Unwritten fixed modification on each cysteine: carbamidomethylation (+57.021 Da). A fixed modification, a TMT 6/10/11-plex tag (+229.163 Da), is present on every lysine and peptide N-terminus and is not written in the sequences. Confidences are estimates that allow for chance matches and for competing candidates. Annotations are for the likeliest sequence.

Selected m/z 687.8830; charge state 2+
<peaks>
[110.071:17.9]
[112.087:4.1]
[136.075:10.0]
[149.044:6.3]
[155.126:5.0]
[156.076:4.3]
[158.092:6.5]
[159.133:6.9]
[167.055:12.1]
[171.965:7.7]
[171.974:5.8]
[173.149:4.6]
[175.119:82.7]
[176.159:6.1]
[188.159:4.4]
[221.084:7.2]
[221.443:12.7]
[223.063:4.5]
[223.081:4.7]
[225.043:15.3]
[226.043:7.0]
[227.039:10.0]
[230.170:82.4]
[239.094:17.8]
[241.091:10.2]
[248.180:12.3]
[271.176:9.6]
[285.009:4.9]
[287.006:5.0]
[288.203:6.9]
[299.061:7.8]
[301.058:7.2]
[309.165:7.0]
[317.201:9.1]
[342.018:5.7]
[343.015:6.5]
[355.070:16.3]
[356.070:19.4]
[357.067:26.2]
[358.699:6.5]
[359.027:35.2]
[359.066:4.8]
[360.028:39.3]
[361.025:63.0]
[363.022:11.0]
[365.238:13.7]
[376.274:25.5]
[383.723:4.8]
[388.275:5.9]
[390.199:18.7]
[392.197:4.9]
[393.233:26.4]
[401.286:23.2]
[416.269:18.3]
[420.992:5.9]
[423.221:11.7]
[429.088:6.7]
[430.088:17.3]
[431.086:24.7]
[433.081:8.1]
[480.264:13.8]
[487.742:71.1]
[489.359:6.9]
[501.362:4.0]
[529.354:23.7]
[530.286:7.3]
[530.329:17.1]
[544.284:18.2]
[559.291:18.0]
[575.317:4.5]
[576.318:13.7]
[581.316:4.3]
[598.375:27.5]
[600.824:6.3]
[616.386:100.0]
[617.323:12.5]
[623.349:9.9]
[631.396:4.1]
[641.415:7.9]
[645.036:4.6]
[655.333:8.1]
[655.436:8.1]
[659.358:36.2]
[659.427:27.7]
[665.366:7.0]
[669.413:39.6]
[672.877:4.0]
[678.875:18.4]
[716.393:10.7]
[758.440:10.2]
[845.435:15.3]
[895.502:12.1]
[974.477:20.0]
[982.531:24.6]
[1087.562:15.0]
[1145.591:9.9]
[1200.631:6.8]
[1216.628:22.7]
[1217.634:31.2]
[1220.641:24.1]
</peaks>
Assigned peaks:
m/z 175.119: y1 +R
m/z 288.203: y2 +L
m/z 401.286: y3 +I
m/z 530.329: y4 +E
m/z 758.440: y6 +VE
m/z 895.502: y7 +H
m/z 982.531: y8 +S
m/z 393.233: b1 +Y
m/z 480.264: b2 +S
m/z 617.323: b3 +H
m/z 716.393: b4 +V
m/z 358.699: b4^2+
m/z 845.435: b5 +E
m/z 423.221: b5^2+
m/z 974.477: b6 +E
m/z 487.742: b6^2+
m/z 1087.562: b7 +I
m/z 544.284: b7^2+
m/z 600.824: b8^2+ +L
m/z 158.092: y1-17
m/z 271.176: y2-17
m/z 365.238: a1
m/z 678.875: parent-18^2+
m/z 110.071: immonium H
m/z 112.087: immonium R-17
m/z 136.075: immonium Y
m/z 230.170: cleaved tag
Candidate sequences:
1. YSHVEEILR: 0.99
Mods: only the fixed ones | Error: +0.6 ppm | Precursor neutral mass: 1373.751 Da

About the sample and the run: The sample analysed here came from Oceanidesulfovibrio marinus. The sample: run type: fraction series; strain: CS1; material: cells. Enzyme: trypsin. Instrument = Q Exactive Plus; fragmentation = HCD.